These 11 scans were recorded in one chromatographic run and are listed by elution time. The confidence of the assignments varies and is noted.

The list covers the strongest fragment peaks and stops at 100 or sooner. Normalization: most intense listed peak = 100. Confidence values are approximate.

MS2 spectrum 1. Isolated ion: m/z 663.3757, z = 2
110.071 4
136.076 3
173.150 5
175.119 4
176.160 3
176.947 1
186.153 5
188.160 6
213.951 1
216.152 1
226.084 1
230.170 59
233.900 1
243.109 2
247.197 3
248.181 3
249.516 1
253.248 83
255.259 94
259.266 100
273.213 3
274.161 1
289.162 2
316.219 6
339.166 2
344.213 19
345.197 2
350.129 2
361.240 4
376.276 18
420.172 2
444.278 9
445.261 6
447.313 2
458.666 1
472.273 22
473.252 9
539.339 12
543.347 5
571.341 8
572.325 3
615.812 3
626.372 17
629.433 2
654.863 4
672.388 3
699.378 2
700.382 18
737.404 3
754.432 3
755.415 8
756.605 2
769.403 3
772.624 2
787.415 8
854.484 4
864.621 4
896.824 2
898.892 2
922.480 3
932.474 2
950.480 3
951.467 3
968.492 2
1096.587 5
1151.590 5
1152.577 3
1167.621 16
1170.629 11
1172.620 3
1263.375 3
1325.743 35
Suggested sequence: [TMT6plex]-NQVQ[Deamidated]SYK[TMT6plex], 0.99
Mods: a TMT 6/10/11-plex tag on the N-terminus, deamidation on Q4 and a TMT 6/10/11-plex tag on K7
Theoretical neutral mass: 1324.7393 Da
Bonds covered: 6 of 6
Ions assigned: 376.276 (y1); 539.339 (y2); 626.372 (y3); 755.415 (y4); 854.484 (y5); 344.213 (b1); 472.273 (b2); 571.341 (b3); 700.382 (b4); 787.415 (b5); 950.480 (b6); 737.404 (y4-H2O); 769.403 (b5-H2O); 932.474 (b6-H2O); 316.219 (a1); 444.278 (a2); 543.347 (a3); 672.388 (a4); 922.480 (a6); 654.863 (p-NH3++); 1325.743 (p); 136.076 (imm. Y); 230.170 (intact tag)

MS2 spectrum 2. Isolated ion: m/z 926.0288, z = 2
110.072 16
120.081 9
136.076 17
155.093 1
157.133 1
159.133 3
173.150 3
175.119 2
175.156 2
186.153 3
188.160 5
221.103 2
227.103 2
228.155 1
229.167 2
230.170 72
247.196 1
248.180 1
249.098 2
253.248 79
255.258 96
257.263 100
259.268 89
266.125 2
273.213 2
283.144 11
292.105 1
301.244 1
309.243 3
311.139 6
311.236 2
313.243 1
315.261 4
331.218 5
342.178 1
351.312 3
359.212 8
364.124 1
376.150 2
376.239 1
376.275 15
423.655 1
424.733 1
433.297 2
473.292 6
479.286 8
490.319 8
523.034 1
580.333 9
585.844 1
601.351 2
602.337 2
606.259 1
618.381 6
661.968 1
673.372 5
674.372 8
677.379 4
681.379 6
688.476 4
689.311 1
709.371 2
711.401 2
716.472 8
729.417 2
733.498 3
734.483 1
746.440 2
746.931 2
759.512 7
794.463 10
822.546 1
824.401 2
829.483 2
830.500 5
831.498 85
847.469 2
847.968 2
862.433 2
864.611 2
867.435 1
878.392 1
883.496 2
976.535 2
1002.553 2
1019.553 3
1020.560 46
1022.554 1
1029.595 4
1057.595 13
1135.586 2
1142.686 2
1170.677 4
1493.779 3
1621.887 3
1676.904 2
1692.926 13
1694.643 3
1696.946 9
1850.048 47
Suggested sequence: [+229.1629]-EK[+229.1629]DPELTTCK[+229.1629], 0.90
Source protein: p54 protein (p54, O49927)
Ions assigned: 376.275 (y1); 479.286 (y2); 580.333 (y3); 681.379 (y4); 794.463 (y5); 1020.560 (y7); 1135.586 (y8); 746.931 (y9++); 359.212 (b1); 716.472 (b2); 831.498 (b3); 1057.595 (b5); 1170.677 (b6); 585.844 (b6++); 1002.553 (y7-H2O); 331.218 (a1); 688.476 (a2); 1029.595 (a5); 1142.686 (a6); 230.170 (intact tag)

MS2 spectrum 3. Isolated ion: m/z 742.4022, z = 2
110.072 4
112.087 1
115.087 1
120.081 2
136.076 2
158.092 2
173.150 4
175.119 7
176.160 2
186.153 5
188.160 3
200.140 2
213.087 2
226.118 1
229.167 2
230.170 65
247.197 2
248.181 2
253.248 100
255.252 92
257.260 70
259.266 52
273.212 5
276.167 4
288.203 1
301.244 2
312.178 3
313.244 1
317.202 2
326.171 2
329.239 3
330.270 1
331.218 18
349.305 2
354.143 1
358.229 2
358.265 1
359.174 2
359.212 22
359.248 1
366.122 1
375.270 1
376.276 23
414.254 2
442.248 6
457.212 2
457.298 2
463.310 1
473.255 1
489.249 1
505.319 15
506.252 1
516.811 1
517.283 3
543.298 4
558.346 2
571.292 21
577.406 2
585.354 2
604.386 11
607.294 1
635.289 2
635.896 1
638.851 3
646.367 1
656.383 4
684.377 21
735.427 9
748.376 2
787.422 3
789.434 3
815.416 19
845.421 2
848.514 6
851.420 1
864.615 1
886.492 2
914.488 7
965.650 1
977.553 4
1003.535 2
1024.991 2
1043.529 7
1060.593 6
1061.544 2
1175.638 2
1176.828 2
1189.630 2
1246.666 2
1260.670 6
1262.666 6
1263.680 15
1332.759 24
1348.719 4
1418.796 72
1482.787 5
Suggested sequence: [TMT6plex]-EM[Oxidation]ELMVEK[TMT6plex] selected as M+1, 0.90
Mods: a TMT 6/10/11-plex tag on the N-terminus, oxidation on M2 and a TMT 6/10/11-plex tag on K8
Theoretical neutral mass: 1481.7875 Da
Bonds covered: 7 of 7
Source protein: dihydropyrimidinase (KIW84_020585, A0A9D4Y6S0)
Ions assigned: 376.276 (y1); 505.319 (y2); 604.386 (y3); 735.427 (y4); 848.514 (y5); 977.553 (y6); 359.212 (b1); 506.252 (b2); 635.289 (b3); 748.376 (b4); 358.265 (y1-H2O); 359.248 (y1-NH3); 1060.593 (y7-CH4SO); 442.248 (b2-CH4SO); 571.292 (b3-CH4SO); 684.377 (b4-CH4SO); 815.416 (b5-CH4SO); 914.488 (b6-CH4SO); 1043.529 (b7-CH4SO); 331.218 (a1); 607.294 (a3); 1482.787 (p); 230.170 (intact tag)

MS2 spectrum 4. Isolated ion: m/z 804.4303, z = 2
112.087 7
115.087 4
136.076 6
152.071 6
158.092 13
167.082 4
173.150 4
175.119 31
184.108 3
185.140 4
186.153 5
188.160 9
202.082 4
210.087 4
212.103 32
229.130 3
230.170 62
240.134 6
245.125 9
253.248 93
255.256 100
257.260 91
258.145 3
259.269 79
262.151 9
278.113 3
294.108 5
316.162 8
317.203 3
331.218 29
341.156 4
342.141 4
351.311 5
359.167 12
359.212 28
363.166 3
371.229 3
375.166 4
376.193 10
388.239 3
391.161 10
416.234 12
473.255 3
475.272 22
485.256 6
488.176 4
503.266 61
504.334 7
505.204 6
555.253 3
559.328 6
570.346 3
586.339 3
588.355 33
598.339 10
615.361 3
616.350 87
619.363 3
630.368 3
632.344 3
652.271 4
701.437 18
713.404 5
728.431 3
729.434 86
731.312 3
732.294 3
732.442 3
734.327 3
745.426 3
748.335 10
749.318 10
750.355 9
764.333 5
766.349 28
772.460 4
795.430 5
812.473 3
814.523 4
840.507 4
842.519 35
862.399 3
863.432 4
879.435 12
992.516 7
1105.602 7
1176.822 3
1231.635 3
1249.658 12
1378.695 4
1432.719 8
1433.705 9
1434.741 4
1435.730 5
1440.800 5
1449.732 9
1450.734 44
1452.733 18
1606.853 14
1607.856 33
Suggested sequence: not identified

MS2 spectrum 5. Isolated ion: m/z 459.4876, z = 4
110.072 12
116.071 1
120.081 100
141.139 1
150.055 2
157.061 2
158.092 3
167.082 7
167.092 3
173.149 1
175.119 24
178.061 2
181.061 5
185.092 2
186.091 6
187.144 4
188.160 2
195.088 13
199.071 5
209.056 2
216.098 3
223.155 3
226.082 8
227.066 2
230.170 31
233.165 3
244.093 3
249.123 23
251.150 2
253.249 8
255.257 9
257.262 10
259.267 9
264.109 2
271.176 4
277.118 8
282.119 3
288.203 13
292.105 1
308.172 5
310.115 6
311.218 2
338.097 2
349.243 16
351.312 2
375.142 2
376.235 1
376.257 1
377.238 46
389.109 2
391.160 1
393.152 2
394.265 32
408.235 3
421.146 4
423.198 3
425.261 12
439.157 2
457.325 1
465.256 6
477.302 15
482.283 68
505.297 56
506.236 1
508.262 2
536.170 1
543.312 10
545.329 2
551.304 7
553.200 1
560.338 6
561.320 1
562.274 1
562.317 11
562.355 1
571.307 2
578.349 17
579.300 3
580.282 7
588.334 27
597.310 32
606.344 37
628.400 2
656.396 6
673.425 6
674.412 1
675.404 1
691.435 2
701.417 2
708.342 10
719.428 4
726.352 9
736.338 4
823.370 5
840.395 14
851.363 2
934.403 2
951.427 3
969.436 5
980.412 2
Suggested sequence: [TMT6plex]-FQTLFENEN[Deamidated]GHIR, 0.99
Mods: a TMT 6/10/11-plex tag on the N-terminus and deamidation on N9
Theoretical neutral mass: 1833.9213 Da
Bonds covered: 12 of 12
Ions assigned: 175.119 (y1); 288.203 (y2); 425.261 (y3); 482.283 (y4); 597.310 (y5); 726.352 (y6); 840.395 (y7); 969.436 (y8); 377.238 (b1); 505.297 (b2); 606.344 (b3); 719.428 (b4); 158.092 (y1-NH3); 271.176 (y2-NH3); 408.235 (y3-NH3); 465.256 (y4-NH3); 580.282 (y5-NH3); 708.342 (y6-H2O); 823.370 (y7-NH3); 951.427 (y8-H2O); 588.334 (b3-H2O); 701.417 (b4-H2O); 349.243 (a1); 477.302 (a2); 578.349 (a3); 691.435 (a4); 167.092 (internal GH-CO); 195.088 (internal GH); 216.098 (internal EN-CO); 223.155 (internal HI-CO); 226.082 (internal EN-H2O); 244.093 (internal EN); 249.123 (internal FE-CO); 251.150 (internal HI); 277.118 (internal FE); 308.172 (internal GHI); 310.115 (internal N[Deamidated]GH); 391.160 (internal FEN); 423.198 (internal N[Deamidated]GHI); 439.157 (internal EN[Deamidated]GH); 110.072 (imm. H); 120.081 (imm. F); 230.170 (intact tag)

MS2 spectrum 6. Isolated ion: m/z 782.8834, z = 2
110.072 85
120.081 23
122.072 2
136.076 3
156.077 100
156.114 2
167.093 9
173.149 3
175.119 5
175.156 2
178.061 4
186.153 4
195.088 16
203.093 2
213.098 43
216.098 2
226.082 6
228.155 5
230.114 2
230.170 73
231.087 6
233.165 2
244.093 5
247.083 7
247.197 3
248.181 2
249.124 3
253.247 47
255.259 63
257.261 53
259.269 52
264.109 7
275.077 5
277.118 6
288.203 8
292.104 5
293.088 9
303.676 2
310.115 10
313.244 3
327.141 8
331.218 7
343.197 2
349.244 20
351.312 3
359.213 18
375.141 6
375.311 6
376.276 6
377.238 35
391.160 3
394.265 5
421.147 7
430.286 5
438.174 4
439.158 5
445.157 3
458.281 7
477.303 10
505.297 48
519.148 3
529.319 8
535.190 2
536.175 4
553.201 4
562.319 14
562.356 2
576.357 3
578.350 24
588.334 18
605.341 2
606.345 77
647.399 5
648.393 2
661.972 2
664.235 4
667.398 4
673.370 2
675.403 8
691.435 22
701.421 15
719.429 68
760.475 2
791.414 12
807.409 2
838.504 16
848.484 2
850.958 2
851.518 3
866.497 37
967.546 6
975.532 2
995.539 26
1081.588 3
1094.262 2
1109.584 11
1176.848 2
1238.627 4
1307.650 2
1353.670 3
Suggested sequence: [TMT6plex]-FQTLFENENGH, 0.99
Mods: a TMT 6/10/11-plex tag on the N-terminus
Theoretical neutral mass: 1563.7521 Da
Bonds covered: 10 of 10
Termini: one end was not made by the enzyme
Ions assigned: 156.077 (y1); 213.098 (y2); 327.141 (y3); 377.238 (b1); 505.297 (b2); 606.345 (b3); 719.429 (b4); 866.497 (b5); 995.539 (b6); 1109.584 (b7); 1238.627 (b8); 195.088 (y2-H2O); 310.115 (y3-NH3); 438.174 (y4-H2O); 439.158 (y4-NH3); 553.201 (y5-NH3); 588.334 (b3-H2O); 701.421 (b4-H2O); 848.484 (b5-H2O); 349.244 (a1); 477.303 (a2); 578.350 (a3); 691.435 (a4); 838.504 (a5); 967.546 (a6); 1081.588 (a7); 216.098 (internal EN-CO); 226.082 (internal EN-H2O); 230.114 (internal QT); 244.093 (internal EN); 249.124 (internal FE-CO); 277.118 (internal FE); 343.197 (internal QTL); 391.160 (internal FEN); 110.072 (imm. H); 120.081 (imm. F); 230.170 (intact tag)

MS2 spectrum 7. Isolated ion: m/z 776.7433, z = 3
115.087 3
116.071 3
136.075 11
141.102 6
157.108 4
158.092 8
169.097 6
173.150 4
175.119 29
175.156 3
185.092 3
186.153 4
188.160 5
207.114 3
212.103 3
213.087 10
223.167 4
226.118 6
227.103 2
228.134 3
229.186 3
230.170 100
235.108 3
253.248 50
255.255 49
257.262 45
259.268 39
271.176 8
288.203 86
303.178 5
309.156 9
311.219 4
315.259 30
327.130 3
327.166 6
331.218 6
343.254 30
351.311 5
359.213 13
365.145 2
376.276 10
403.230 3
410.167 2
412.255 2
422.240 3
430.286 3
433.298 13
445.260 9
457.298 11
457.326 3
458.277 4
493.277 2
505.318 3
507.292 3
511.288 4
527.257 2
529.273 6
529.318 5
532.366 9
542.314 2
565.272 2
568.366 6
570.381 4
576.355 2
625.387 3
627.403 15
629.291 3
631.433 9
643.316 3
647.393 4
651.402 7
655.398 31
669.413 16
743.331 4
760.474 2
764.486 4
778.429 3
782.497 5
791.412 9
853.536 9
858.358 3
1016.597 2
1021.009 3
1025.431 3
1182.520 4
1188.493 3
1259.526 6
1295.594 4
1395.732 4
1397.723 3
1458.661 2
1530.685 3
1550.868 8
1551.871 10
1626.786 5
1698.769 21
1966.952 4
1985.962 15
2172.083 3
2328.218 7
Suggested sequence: [TMT6plex]-LPAGTIAYLANRDD[Dehydrated]NEDLR, 0.75; else [TMT6plex]-LPAGTIAYLANRD[Dehydrated]DNEDLR, 0.10
Ions assigned (first sequence): 175.119 (y1); 288.203 (y2); 403.230 (y3); 743.331 (y6); 858.358 (y7); 1985.962 (y18); 343.254 (b1); 568.366 (b4); 669.413 (b5); 782.497 (b6); 853.536 (b7); 1016.597 (b8); 1021.009 (b17++); 157.108 (y1-H2O); 158.092 (y1-NH3); 271.176 (y2-NH3); 629.291 (y5-NH3); 1182.520 (y10-NH3); 1295.594 (y11-NH3); 1458.661 (y12-NH3); 651.402 (b5-H2O); 764.486 (b6-H2O); 315.259 (a1); 2328.218 (p); 226.118 (internal PAG); 327.166 (internal PAGT); 511.288 (internal PAGTIA); 136.075 (imm. Y); 230.170 (intact tag)

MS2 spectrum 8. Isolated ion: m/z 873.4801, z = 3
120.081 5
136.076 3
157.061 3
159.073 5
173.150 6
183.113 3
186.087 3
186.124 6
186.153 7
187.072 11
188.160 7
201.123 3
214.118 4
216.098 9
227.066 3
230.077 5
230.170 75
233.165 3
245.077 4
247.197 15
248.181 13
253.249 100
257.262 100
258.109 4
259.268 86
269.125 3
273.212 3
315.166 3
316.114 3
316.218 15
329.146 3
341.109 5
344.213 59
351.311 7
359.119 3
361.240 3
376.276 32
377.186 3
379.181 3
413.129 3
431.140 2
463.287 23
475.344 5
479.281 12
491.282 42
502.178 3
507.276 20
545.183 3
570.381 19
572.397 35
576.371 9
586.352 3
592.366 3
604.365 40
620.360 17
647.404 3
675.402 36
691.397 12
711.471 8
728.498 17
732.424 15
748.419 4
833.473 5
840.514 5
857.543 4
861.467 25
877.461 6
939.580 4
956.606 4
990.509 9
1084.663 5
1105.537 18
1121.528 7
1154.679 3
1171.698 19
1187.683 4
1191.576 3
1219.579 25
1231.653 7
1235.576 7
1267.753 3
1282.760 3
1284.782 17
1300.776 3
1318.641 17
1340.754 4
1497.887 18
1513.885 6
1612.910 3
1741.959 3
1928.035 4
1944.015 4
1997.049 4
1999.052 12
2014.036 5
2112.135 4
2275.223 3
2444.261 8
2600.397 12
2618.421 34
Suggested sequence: no peptide assigned

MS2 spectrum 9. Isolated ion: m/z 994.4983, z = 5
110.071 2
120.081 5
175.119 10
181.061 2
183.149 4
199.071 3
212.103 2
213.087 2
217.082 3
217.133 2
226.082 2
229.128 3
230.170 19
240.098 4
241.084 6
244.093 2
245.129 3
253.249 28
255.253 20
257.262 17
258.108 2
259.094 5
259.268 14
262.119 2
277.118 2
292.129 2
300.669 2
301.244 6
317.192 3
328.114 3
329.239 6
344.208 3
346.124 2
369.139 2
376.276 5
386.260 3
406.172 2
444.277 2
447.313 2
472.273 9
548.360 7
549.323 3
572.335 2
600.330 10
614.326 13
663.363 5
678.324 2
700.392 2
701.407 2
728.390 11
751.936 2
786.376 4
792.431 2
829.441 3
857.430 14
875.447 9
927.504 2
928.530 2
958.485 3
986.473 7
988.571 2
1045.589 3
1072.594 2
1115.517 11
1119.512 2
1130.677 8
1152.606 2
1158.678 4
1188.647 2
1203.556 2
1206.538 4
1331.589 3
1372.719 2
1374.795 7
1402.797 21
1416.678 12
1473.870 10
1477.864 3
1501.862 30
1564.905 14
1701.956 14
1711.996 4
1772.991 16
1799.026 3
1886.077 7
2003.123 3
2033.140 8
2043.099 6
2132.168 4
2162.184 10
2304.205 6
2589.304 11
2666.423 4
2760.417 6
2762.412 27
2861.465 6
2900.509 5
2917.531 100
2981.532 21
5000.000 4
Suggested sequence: [TMT6plex]-GGQQQEEESEEQNEGNSVLSGFNVEFLAHSLNTK[TMT6plex]EDTAK[TMT6plex] selected as M+1, 0.85; else [TMT6plex]-GGQQQEEESEEQNEGNSVLSGFN[Deamidated]VEFLAHSLNTK[TMT6plex]EDTAK[TMT6plex], 0.05
Mods: a TMT 6/10/11-plex tag on the N-terminus, a TMT 6/10/11-plex tag on K34 and a TMT 6/10/11-plex tag on K39
Theoretical neutral mass: 4966.4313 Da
Bonds covered: 19 of 38
Ions assigned (first sequence): 376.276 (y1); 447.313 (y2); 548.360 (y3); 792.431 (y5); 1477.864 (y9); 1564.905 (y10); 1701.956 (y11); 1772.991 (y12); 1886.077 (y13); 2033.140 (y14); 2162.184 (y15); 2666.423 (y20); 472.273 (b3); 600.330 (b4); 728.390 (b5); 857.430 (b6); 986.473 (b7); 1115.517 (b8); 1331.589 (b10); 1072.594 (y15-H2O++); 444.277 (a3); 572.335 (a4); 700.392 (a5); 829.441 (a6); 958.485 (a7); 292.129 (internal SGF); 328.114 (internal EES-H2O); 346.124 (internal EES); 406.172 (internal SGFN); 110.071 (imm. H); 120.081 (imm. F); 230.170 (intact tag)

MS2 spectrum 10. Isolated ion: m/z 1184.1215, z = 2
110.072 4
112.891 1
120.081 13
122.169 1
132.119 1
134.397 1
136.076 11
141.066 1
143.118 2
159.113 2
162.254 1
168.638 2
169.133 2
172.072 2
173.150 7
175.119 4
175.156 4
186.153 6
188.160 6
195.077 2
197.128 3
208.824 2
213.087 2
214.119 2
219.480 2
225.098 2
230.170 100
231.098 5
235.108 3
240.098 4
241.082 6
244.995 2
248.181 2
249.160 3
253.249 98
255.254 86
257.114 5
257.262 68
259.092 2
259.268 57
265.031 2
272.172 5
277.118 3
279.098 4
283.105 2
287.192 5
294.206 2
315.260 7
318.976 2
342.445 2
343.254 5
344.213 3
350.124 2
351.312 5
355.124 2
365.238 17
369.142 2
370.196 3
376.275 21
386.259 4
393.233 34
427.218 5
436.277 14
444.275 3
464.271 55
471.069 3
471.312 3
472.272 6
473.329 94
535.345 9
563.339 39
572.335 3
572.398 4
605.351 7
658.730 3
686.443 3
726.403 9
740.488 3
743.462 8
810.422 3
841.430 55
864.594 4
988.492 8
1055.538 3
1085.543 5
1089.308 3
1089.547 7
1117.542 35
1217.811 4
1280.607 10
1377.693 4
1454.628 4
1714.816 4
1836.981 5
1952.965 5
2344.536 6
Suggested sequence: [TMT6plex]-YAVYDFEYLTEGNVPK[TMT6plex] selected as M+1, 0.99
Mods: a TMT 6/10/11-plex tag on the N-terminus and a TMT 6/10/11-plex tag on K16
Theoretical neutral mass: 2365.2248 Da
Bonds covered: 13 of 15
Source protein: Actin-depolymerizing factor 2 (KIW84_014675, A0A9D5BNR1)
Ions assigned: 376.275 (y1); 473.329 (y2); 572.398 (y3); 686.443 (y4); 743.462 (y5); 393.233 (b1); 464.271 (b2); 563.339 (b3); 726.403 (b4); 841.430 (b5); 988.492 (b6); 1117.542 (b7); 1280.607 (b8); 365.238 (a1); 436.277 (a2); 535.345 (a3); 1089.547 (a7); 169.133 (internal VP-CO); 172.072 (internal GN); 197.128 (internal VP); 213.087 (internal TE-H2O); 214.119 (internal NV); 231.098 (internal TE); 277.118 (internal FE); 279.098 (internal YD); 120.081 (imm. F); 136.076 (imm. Y); 230.170 (intact tag)

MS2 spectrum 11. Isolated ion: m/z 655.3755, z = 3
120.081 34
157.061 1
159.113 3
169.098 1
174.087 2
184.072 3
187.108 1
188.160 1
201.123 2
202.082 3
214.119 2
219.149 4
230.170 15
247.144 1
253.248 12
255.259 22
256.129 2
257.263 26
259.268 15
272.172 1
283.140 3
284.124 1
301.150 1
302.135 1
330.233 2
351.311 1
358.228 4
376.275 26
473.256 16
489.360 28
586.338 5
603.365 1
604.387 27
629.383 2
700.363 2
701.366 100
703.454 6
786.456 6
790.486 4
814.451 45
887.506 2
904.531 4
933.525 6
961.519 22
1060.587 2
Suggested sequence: [TMT6plex]-QDLDLFVNSVDLK[TMT6plex], 0.50; else [TMT6plex]-QDLDIFVNSVDIK[TMT6plex], 0.50
Ions assigned (first sequence): 376.275 (y1); 489.360 (y2); 604.387 (y3); 703.454 (y4); 790.486 (y5); 904.531 (y6); 358.228 (b1); 473.256 (b2); 586.338 (b3); 701.366 (b4); 814.451 (b5); 961.519 (b6); 1060.587 (b7); 887.506 (y6-NH3); 330.233 (a1); 786.456 (a5); 933.525 (a6); 159.113 (internal SV-CO); 169.098 (internal SV-H2O); 174.087 (internal NS-CO); 184.072 (internal NS-H2O); 187.108 (internal SV); 202.082 (internal NS); 214.119 (internal VN); 219.149 (internal FV-CO); 247.144 (internal FV); 283.140 (internal VNS-H2O); 284.124 (internal SVD-H2O); 301.150 (internal VNS); 302.135 (internal SVD); 120.081 (imm. F); 230.170 (intact tag)

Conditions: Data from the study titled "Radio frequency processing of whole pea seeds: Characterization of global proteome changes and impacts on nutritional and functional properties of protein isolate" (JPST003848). This one is from Lathyrus oleraceus subsp. oleraceus. Experimental condition: material: seed protein isolate. Peptides were produced with trypsin as the protease. Instrument: Q Exactive.